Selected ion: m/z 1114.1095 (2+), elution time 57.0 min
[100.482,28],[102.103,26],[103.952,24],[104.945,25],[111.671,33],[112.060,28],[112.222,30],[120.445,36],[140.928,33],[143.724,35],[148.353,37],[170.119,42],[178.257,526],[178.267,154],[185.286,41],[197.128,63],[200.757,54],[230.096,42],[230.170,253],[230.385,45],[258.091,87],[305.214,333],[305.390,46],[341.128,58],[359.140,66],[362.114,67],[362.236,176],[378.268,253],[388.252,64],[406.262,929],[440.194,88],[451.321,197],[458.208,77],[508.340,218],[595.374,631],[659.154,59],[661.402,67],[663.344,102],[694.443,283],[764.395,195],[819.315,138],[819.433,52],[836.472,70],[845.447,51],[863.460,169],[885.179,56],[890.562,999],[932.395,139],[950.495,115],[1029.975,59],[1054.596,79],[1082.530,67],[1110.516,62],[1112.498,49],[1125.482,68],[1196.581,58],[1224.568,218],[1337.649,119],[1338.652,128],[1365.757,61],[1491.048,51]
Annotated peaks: 451.32 (y1 +K[+304.2071]); 508.34 (y2 +G); 595.37 (y3 +S); 694.44 (y4 +V); 890.56 (y6 +PV); 406.26 (b1 +[+304.2071]-T); 663.34 (b3 +PC[+57.0215]); 764.40 (b4 +T); 863.46 (b5 +V); 950.50 (b6 +S); 1110.52 (b7 +C[+57.0215]); 1224.57 (b8 +N); 1337.65 (b9 +I); 845.45 (b5-18); 378.27 (a1); 1082.53 (a7); 197.13 (internal PV); 230.10 (internal PC[+57.0215]-28); 258.09 (internal PC[+57.0215]); 341.13 (internal PC[+57.0215]T-18); 359.14 (internal PC[+57.0215]T); 362.11 (internal SC[+57.0215]N); 458.21 (internal PC[+57.0215]TV); 305.21 (intact tag); 1338.65 (b9 M+1)
Top hit: [+304.2071]-TPC[+57.0215]TVSC[+57.0215]NIPVVSGK[+304.2071]
How sure: 0.99
PTMs: a TMTpro tag on the N-terminus, carbamidomethylation on C3, carbamidomethylation on C7 and a TMTpro tag on K15
Elemental formula: C83[13C]14H165N21[15N]4O29S2
Calculated monoisotopic mass: 2226.1998 Da
Mass error: +2.1 ppm
Explained intensity: 66%
Bonds covered: 12 of 14
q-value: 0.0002
Taxon: Mus musculus
Observed mass: 2226.204 Da

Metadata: The sample under study is from Mus musculus. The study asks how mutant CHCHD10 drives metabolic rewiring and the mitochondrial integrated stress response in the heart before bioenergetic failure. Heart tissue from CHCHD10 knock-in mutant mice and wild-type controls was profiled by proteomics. Conditions of this sample: material: heart. For digestion, trypsin was used. MS instrument: Orbitrap Fusion Lumos | fragmentation: HCD.